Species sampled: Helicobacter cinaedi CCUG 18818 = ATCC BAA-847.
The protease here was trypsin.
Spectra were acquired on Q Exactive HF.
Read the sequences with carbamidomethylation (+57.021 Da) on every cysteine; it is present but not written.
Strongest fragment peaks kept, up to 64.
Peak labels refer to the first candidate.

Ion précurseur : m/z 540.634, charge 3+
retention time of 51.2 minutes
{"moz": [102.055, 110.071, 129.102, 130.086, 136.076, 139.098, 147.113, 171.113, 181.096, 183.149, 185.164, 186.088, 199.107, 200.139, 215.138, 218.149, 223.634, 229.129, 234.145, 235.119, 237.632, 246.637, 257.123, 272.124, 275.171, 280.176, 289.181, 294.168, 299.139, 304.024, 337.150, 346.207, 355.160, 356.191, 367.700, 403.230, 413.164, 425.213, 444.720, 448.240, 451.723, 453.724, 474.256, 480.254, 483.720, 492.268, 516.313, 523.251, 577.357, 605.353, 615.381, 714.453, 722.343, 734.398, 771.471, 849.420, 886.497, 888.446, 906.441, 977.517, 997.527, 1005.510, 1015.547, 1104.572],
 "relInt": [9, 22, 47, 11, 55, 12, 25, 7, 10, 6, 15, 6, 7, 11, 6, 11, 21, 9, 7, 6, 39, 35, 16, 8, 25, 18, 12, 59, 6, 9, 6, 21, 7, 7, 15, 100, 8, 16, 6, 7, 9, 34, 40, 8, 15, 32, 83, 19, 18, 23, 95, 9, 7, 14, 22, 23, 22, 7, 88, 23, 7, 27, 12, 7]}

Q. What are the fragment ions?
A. y5 (403.230); y7 (615.381); b8 (906.441); y6 (516.313); b2 (294.168); y1-H2O (129.102); b4-H2O (474.256); b4-H2O++ (237.632); b4++ (246.637); b8++ (453.724); b4 (492.268); b9 (1005.510); y1 (147.113); y3 (275.171); a9 (977.517); b5 (605.353); b7 (849.420); y9 (771.471); y10 (886.497); immonium H (110.071); y4 (346.207); a5 (577.357); b7++ (425.213); internal-GAGA (257.123); b6++ (367.700); b6 (734.398); y11 (1015.547); y1-NH3 (130.086); y2-H2O (200.139); y2 (218.149); internal-PT-H2O (181.096); immonium E (102.055); y8 (714.453); internal-DGV (272.124); b10 (1104.572); internal-PT (199.107); internal-IG (171.113); y11-H2O (997.527); internal-GAG (186.088); b8-H2O++ (444.720); internal-HP (235.119); internal-TI (215.138)

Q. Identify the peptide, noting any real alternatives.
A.
- RHPTIEDGVVIGAGAK | 99%

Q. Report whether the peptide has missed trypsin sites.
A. 1, namely after R1.